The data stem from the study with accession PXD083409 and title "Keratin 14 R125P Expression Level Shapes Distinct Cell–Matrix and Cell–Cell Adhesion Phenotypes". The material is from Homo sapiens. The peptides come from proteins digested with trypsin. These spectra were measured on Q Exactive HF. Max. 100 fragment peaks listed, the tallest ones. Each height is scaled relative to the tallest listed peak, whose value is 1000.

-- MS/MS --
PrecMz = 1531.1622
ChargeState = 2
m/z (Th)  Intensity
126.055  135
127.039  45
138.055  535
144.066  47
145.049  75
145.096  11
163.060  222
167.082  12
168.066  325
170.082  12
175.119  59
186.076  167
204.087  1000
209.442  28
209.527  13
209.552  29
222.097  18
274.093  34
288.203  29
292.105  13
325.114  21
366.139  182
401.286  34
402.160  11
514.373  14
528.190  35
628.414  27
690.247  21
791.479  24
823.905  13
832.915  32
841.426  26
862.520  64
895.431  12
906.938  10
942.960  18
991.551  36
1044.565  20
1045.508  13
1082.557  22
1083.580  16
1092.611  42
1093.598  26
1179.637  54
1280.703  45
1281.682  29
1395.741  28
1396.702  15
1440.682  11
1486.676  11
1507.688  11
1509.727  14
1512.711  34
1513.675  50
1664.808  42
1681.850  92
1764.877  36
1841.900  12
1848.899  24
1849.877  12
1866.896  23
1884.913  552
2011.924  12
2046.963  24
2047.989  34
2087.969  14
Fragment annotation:
* 138.06 = oxonium HexNAc fragment
* 144.07 = oxonium HexNAc fragment
* 145.10 = a(2)
* 168.07 = oxonium HexNAc-2H2O
* 175.12 = y(1)
* 186.08 = oxonium HexNAc-H2O
* 204.09 = oxonium HexNAc
* 288.20 = y(2)
* 366.14 = oxonium HexHexNAc
* 401.29 = y(3)
* 402.16 = b(4)
* 514.37 = y(4)
* 528.19 = oxonium Hex2HexNAc
* 628.41 = y(5)
* 791.48 = y(6)
* 841.43 = Y0(2+)
* 862.52 = y(7)
* 942.96 = Y1(2+)
* 991.55 = y(8)
* 1092.61 = y(9)
* 1179.64 = y(10)
* 1280.70 = y(11)
* 1509.73 = y(13)
* 1681.85 = Y0
* 1884.91 = Y1
* 2087.97 = Y2
Proposed sequence: TANDTSTEAYNLLLR carrying about 1378 Da of N-glycan of unsettled composition, taking the precursor as the M+1 isotope peak (confidence 90%)